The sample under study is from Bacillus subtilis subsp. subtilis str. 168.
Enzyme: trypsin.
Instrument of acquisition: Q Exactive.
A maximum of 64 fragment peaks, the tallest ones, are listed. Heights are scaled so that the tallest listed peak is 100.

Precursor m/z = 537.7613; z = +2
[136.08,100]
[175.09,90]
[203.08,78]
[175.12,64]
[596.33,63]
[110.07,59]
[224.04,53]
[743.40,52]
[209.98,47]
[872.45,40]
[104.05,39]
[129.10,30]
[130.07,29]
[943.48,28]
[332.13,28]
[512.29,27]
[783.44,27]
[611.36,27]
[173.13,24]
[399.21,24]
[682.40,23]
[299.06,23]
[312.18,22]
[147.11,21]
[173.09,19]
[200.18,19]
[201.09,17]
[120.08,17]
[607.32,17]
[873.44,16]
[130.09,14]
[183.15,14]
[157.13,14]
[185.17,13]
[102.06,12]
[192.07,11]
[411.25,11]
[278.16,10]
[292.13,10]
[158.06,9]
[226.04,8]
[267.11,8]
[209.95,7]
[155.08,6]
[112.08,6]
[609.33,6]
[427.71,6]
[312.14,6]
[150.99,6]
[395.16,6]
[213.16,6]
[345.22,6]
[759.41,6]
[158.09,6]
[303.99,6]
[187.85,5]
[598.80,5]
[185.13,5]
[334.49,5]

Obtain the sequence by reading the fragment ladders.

Converting the precursor at m/z 537.7613 (2+) to neutral mass gives 1073.508 Da.

y series (read from the C-terminus; start 19.018, water plus a proton):
y1 175.12: +156.10 = R
y2 312.18: +137.06 = H
y3 411.25: +99.07 = V
y5 596.33: +185.08 = possibly A + N, or G + Q
y6 743.40: +147.07 = F
y7 872.45: +129.05 = E
y8 943.48: +71.03 = A
What is left from the last y ion to MH+: 131.04 = M

b fragments, read from the N-terminus, starting with one proton (1.007):
b2 203.08: +202.07 = possibly A + M, or C + V, or D + S
b3 332.13: +129.05 = E

So far the sequence reads MAEF<gap 185.08>VHR, with masses in place of the unread parts.

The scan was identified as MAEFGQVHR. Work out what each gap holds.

185.08: GQ, 185.080 by calculation
Peptide mass: 1073.508 Da (calculated).

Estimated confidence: 99%
Identified fragments:
immonium E: 102.06
immonium M: 104.05
immonium H: 110.07
immonium F: 120.08
y1-NH3: 158.09
internal AE-CO: 173.09
a2: 175.09
y1: 175.12
internal AE: 201.09
b2: 203.08
y2: 312.18
b3: 332.13
y3: 411.25
y7-H2O 2+: 427.71
y5: 596.33
y6: 743.40
y7: 872.45
y8: 943.48